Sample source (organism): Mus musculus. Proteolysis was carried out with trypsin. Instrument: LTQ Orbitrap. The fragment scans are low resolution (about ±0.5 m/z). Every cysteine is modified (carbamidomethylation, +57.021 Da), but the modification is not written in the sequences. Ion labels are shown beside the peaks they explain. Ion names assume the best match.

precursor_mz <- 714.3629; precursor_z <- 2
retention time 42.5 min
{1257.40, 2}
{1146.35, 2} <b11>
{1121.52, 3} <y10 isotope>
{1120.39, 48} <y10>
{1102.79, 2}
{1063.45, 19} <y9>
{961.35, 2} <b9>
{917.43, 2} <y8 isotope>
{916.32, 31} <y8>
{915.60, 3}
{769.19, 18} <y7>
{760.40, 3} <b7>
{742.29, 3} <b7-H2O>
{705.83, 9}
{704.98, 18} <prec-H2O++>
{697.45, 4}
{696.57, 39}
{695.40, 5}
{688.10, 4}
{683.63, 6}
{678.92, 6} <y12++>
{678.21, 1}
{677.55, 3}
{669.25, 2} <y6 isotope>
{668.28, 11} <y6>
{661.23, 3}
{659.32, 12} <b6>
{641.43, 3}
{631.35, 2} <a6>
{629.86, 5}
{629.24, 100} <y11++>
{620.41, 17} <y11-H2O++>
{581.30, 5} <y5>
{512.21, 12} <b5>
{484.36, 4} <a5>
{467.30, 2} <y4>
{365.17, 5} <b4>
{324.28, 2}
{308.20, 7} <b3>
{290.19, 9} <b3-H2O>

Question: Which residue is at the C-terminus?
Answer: R = arginine.

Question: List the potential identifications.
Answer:
1. AVHGFFTSNNATR(+6.02) (prob. 0.99)

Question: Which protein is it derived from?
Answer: 26S proteasome non-ATPase regulatory subunit 3 (Psmd3, P14685), residues 112 to 124.

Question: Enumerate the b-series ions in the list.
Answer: b3, b4, b5, b6, b7, b9 and b11.

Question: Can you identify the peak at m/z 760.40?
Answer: The signal at m/z 760.40 is annotated b7: the first 7 residues (AVHGFFT), charge 1+.

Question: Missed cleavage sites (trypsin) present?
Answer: No.